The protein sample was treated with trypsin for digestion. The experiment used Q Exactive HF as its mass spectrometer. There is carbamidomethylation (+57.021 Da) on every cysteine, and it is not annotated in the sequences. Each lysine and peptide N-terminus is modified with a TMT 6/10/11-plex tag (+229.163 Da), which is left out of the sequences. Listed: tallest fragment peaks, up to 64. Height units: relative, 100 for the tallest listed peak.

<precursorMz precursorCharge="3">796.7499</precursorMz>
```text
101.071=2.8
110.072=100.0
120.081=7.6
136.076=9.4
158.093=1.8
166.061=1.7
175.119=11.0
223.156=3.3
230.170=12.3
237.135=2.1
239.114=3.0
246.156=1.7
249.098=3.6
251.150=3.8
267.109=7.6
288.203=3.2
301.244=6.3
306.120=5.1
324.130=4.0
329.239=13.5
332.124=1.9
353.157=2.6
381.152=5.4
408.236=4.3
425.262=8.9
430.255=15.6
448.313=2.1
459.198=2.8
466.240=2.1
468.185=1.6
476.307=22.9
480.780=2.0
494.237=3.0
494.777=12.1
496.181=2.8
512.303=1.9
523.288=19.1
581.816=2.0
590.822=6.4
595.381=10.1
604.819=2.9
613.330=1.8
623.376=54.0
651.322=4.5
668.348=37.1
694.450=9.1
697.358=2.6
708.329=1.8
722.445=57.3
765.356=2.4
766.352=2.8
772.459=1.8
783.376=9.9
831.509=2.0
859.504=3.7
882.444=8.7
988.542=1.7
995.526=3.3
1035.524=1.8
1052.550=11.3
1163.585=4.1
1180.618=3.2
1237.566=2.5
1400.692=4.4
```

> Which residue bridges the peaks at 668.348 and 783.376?
It works out to 115.028, which fits aspartate (D) (residue mass 115.027).

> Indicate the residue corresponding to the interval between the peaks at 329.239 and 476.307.
Taking the difference yields 147.068, in agreement with phenylalanine (F), residue mass 147.068.

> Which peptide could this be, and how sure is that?
VFFVHEGYQGLVDGGEHIR
Chance of being right: 0.99
Next best: n/a

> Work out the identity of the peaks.
Q immonium = 101.071 | H immonium = 110.072 | F immonium = 120.081 | Y immonium = 136.076 | y1-NH3 = 158.093 | y1 = 175.119 | int(HI-CO) = 223.156 | cleaved tag = 230.170 | int(VH) = 237.135 | int(HE-CO) = 239.114 | int(HE-H2O) = 249.098 | int(HI) = 251.150 | int(HE) = 267.109 | y2 = 288.203 | a1 = 301.244 | int(HEG-H2O) = 306.120 | int(HEG) = 324.130 | b1 = 329.239 | int(GGEH) = 381.152 | y3-NH3 = 408.236 | y3 = 425.262 | b5++ = 430.255 | a2 = 448.313 | b2 = 476.307 | b6++ = 494.777 | b7++ = 523.288 | a3 = 595.381 | b8++ = 604.819 | b3 = 623.376 | y6-NH3 = 651.322 | y6 = 668.348 | a4 = 694.450 | b10++ = 697.358 | b4 = 722.445 | y7-NH3 = 766.352 | y7 = 783.376 | a5 = 831.509 | b5 = 859.504 | y8 = 882.444 | b6 = 988.542 | y9 = 995.526 | y10-NH3 = 1035.524 | y10 = 1052.550 | y11-NH3 = 1163.585 | y11 = 1180.618 | y13 = 1400.692

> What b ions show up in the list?
b1, b2, b3, b4, b5, b6, b7, b8 and b10.

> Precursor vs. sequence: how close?
A theoretical m/z of 796.7481 puts the error at +2.2 ppm.